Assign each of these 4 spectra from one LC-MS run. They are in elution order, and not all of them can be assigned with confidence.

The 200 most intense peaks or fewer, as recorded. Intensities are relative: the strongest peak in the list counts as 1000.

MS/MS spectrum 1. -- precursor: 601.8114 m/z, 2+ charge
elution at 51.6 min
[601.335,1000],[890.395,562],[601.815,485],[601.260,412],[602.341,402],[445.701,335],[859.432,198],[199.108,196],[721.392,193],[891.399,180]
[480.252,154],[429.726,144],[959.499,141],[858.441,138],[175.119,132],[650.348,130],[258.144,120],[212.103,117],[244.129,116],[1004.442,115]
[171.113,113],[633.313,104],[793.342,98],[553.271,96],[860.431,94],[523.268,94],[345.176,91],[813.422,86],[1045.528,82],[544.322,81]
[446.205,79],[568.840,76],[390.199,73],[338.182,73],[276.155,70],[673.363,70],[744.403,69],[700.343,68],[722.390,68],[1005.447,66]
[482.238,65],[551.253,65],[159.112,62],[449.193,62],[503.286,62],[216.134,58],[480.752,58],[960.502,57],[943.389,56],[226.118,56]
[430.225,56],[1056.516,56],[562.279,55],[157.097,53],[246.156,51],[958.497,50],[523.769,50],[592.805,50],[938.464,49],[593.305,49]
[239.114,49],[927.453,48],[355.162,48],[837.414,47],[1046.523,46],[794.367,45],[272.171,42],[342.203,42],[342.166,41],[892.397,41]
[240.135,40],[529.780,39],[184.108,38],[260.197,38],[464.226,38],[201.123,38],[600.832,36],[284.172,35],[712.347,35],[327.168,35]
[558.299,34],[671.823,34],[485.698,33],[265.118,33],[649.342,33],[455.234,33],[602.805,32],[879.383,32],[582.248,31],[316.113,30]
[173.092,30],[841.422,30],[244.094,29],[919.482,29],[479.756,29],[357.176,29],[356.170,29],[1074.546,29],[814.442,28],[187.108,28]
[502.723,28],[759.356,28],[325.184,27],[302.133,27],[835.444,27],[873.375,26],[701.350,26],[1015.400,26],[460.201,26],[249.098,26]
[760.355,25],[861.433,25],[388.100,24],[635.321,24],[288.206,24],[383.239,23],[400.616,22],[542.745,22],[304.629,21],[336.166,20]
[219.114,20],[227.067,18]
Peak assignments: 216.134 a3, 226.118 b3-H2O, 244.129 b3, 258.144 y2-H2O, 276.155 y2, 327.168 b4-H2O, 338.182 internal-VTH, 345.176 b4, 356.170 internal-HAF, 357.176 internal-LNE, 390.199 y3, 429.726 y7++, 430.225 y7++ isotope, 455.234 b9-H2O++, 464.226 b5-H2O, 480.252 y8++, 480.752 y8++ isotope, 482.238 b5, 503.286 y4, 529.780 y9++, 553.271 b6, 558.299 y10++, 592.805 precursor-H2O++, 593.305 precursor-H2O++ isotope, 601.815 precursor++, 633.313 y5-NH3, 650.348 y5, 700.343 b7, 701.350 b7 isotope, 721.392 y6, 722.390 y6 isotope, 813.422 b8, 841.422 y7-NH3, 858.441 y7, 927.453 b9, 959.499 y8, 960.502 y8 isotope, 1056.516 b10
Candidate peptides:
1. SGVTHAFLNEK (prob. 0.99)

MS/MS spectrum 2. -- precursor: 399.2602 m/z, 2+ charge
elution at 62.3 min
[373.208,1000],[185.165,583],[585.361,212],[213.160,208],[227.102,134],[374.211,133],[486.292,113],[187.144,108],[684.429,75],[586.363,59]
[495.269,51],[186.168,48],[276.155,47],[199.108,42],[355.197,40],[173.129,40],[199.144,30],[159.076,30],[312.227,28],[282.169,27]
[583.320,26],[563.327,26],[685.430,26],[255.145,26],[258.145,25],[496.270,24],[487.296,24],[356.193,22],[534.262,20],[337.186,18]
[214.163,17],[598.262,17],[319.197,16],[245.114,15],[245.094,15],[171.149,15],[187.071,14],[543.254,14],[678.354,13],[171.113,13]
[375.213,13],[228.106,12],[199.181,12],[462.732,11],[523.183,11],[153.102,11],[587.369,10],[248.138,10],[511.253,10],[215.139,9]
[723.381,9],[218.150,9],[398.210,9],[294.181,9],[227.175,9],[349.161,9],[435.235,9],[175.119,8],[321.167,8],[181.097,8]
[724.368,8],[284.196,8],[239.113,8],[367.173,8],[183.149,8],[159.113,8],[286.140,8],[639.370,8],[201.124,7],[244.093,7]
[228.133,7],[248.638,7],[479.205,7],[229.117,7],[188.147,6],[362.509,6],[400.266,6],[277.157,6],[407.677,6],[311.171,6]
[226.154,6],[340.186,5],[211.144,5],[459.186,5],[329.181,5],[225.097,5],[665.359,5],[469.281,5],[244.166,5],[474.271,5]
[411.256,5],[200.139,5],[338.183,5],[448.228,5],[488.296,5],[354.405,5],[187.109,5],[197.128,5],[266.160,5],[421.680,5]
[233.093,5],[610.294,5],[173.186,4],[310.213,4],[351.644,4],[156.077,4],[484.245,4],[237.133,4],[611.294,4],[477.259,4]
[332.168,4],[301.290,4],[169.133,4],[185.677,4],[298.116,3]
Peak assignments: 171.149 internal-VV-CO, 183.149 internal-IP-CO, 185.165 a2, 186.168 a2 isotope, 199.108 internal-PE-CO, 199.144 internal-VV, 211.144 internal-IP, 213.160 b2, 214.163 b2 isotope, 227.102 internal-PE, 228.106 internal-PE isotope, 258.145 y2-H2O, 276.155 y2, 277.157 y2 isotope, 310.213 internal-VIP, 312.227 b3, 340.186 internal-IPE, 355.197 y3-H2O, 373.208 y3, 374.211 y3 isotope, 375.213 y3 2nd isotope, 486.292 y4, 487.296 y4 isotope, 488.296 y4 2nd isotope, 585.361 y5, 586.363 y5 isotope, 587.369 y5 2nd isotope, 684.429 y6, 685.430 y6 isotope
Candidate peptides:
1. LVVIPEK (prob. 0.99)

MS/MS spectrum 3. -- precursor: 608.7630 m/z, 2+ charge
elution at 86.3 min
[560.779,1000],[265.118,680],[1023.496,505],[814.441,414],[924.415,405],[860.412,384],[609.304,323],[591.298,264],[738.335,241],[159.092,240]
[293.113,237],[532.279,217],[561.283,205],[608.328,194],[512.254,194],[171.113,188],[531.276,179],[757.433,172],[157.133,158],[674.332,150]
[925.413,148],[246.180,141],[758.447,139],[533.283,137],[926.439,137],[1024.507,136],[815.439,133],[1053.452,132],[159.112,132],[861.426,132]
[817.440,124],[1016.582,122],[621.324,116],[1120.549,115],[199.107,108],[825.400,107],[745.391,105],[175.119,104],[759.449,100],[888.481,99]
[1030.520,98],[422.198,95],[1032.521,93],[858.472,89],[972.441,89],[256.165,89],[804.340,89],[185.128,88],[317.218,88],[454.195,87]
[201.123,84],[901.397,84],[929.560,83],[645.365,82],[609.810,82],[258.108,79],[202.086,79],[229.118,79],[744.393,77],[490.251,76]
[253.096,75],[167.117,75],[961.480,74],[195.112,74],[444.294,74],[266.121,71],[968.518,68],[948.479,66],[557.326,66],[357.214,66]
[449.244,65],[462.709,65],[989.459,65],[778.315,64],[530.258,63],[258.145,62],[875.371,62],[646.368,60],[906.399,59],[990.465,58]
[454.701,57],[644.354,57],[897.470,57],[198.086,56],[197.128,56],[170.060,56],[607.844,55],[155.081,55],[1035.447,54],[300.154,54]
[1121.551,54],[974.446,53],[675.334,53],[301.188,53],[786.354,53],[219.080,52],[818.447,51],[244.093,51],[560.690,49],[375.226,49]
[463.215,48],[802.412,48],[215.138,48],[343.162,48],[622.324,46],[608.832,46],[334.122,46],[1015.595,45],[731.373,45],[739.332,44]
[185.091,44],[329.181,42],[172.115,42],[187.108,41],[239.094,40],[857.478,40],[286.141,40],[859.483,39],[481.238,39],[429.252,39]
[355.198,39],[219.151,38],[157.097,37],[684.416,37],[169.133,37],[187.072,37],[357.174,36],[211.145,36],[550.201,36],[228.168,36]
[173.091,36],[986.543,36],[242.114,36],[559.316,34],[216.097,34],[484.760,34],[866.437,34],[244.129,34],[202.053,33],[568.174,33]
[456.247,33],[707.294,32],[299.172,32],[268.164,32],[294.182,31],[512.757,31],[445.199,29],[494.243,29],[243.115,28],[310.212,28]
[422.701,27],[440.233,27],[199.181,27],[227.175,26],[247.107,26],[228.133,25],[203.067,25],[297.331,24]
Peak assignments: 159.092 imm. W, 246.180 y2, 265.118 a2, 266.121 a2 isotope, 293.113 b2, 357.214 y3-H2O, 375.226 y3, 454.195 y7-NH3++, 454.701 y7-NH3++ isotope, 462.709 y7++, 463.215 y7++ isotope, 490.251 y4, 591.298 y5, 674.332 y6-CH4SO, 675.334 y6-CH4SO isotope, 738.335 y6, 739.332 y6 isotope, 860.412 y7-CH4SO, 906.399 y7-H2O, 924.415 y7, 925.413 y7 isotope, 989.459 y8-CH4SO, 990.465 y8-CH4SO isotope, 1035.447 y8-H2O, 1053.452 y8
Candidate peptides:
1. YEWM(+15.99)TDEVK (prob. 0.99)

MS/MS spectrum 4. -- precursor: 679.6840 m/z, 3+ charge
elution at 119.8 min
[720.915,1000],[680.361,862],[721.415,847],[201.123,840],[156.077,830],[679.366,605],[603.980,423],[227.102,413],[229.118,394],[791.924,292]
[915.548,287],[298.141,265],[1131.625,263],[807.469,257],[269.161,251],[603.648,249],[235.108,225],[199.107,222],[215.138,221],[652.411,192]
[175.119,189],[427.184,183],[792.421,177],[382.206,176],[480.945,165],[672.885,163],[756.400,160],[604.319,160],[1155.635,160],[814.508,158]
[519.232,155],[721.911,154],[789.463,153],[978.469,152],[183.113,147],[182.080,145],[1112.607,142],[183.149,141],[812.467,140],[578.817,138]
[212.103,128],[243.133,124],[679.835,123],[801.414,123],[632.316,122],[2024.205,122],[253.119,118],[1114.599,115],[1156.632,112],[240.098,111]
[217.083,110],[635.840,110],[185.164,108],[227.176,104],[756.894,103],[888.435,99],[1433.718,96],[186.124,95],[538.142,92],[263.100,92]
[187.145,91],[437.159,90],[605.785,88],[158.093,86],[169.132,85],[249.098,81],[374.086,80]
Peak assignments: no ion series assigned
Candidate peptides: unidentified

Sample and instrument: The sample was obtained from Aquifex aeolicus. Conditions of this sample: strain: VF5; material: cells; medium: SME mineral medium with thiosulfate under H2/CO2; time: late exponential phase; extract: total protein extract (5% SDS), S-Trap digestion. Cleavage enzyme: trypsin. Precursors were fragmented using HCD; instrument: Q Exactive.